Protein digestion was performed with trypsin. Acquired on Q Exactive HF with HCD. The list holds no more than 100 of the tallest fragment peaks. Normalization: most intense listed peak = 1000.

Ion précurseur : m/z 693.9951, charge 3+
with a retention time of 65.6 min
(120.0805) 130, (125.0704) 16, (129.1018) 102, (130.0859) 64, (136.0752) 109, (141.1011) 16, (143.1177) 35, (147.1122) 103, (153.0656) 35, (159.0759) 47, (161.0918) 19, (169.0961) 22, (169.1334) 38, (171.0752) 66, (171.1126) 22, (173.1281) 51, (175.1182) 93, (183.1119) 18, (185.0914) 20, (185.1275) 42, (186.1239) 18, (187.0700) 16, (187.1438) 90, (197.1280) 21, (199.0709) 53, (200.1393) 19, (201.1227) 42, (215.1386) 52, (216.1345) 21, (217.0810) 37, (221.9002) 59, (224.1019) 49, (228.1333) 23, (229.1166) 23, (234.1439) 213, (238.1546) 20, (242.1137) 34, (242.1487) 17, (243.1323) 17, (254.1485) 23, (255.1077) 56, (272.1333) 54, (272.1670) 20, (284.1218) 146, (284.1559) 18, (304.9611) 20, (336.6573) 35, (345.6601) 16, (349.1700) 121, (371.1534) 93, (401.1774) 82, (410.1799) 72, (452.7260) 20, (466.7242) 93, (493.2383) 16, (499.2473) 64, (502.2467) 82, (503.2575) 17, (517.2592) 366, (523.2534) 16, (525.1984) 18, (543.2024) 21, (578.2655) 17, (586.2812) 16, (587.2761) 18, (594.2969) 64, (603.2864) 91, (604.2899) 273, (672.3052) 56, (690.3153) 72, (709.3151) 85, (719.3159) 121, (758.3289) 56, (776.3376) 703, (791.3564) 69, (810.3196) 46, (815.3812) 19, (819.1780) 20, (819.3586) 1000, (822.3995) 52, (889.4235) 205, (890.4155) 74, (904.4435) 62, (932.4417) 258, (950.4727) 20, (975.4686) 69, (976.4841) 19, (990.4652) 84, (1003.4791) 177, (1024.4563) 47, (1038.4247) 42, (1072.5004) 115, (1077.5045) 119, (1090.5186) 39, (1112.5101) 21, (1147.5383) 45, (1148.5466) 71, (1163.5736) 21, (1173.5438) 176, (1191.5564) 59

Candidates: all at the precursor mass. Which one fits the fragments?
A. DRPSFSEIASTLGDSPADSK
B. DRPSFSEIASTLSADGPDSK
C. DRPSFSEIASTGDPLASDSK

Which one? A, DRPSFSEIASTLGDSPADSK. How many b and y ions does each candidate match? 23 for A, 20 for B and 19 for C.

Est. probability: 99%
Marked peaks:
819.3586 b7
776.3376 y8
517.2592 y5
604.2899 y6
932.4417 b8
234.1439 y2
889.4235 y9
1003.4791 b9
1173.5438 b11-H2O
284.1218 internal-PAD
120.0805 Imm-F
719.3159 y7
349.1700 y3
1077.5045 y11
1072.5004 b10-H2O
147.1122 y1
129.1018 y1-H2O
371.1534 internal-DSPA
466.7242 b8^2
603.2864 b5
187.1438 internal-TL-CO
990.4652 y10
502.2467 b9^2
401.1774 b7-H2O^2
690.3153 b6
410.1799 b7^2
1148.5466 y12
130.0859 y1-NH3
499.2473 y5-H2O
904.4435 a8
1191.5564 b11
672.3052 b6-H2O
758.3289 y8-H2O
255.1077 b2-NH3
272.1333 b2
199.0709 internal-SE-H2O
215.1386 internal-TL
159.0759 internal-AS
185.1275 internal-IA
1090.5186 b10
217.0810 internal-SE
336.6573 b6-H2O^2
143.1177 internal-LG-CO
171.1126 internal-LG
169.0961 internal-PA
216.1345 y2-H2O
197.1280 internal-TL-H2O
185.0914 internal-PS
587.2761 b11-H2O^2
243.1323 internal-EI
586.2812 y6-H2O
345.6601 b6^2
187.0700 internal-AD
141.1011 internal-PA-CO
493.2383 b9-H2O^2